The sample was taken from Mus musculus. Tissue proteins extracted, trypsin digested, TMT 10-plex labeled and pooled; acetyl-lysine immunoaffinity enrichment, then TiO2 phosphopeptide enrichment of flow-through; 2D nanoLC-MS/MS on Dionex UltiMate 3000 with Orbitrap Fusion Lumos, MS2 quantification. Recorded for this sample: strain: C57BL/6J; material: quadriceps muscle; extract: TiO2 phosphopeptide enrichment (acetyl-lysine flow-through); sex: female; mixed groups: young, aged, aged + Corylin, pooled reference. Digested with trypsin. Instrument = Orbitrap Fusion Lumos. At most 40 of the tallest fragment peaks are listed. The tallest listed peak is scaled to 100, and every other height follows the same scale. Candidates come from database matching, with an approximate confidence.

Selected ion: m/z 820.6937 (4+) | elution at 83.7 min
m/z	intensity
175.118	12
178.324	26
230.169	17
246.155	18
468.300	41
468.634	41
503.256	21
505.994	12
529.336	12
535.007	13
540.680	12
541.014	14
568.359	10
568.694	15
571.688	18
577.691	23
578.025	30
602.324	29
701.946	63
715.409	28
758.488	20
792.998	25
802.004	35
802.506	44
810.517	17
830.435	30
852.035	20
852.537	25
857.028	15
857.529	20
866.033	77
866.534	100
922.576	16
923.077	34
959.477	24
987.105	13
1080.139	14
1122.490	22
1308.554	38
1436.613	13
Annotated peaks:
  175.12 y1
  230.17 whole tag
  246.16 y2
  468.30 b6(3+)
  468.63 b6(3+) iso1
  503.26 y4
  505.99 b7(3+)
  535.01 b8(3+)
  577.69 b9(3+)
  578.03 b9(3+) iso1
  602.32 y5
  701.95 b6(2+)
  715.41 y6
  758.49 b7(2+)
  793.00 b8-H2O(2+)
  802.00 b8(2+)
  802.51 b8(2+) iso1
  830.44 y7
  857.03 b9-H2O(2+)
  857.53 b9-H2O(2+) iso1
  866.03 b9(2+)
  866.53 b9(2+) iso1
  922.58 b10(2+)
  923.08 b10(2+) iso1
  959.48 y8
Interpretation: (tmt)-K(tmt)K(tmt)LETDISQIQGEM(diox)EDIVQEAR (prob. 90%)
Formula: C131[13C]12H242N33[15N]3O48S | Calculated mass: 3278.7637 Da | Explained intensity: 74% | Bond coverage: 12 of 21 | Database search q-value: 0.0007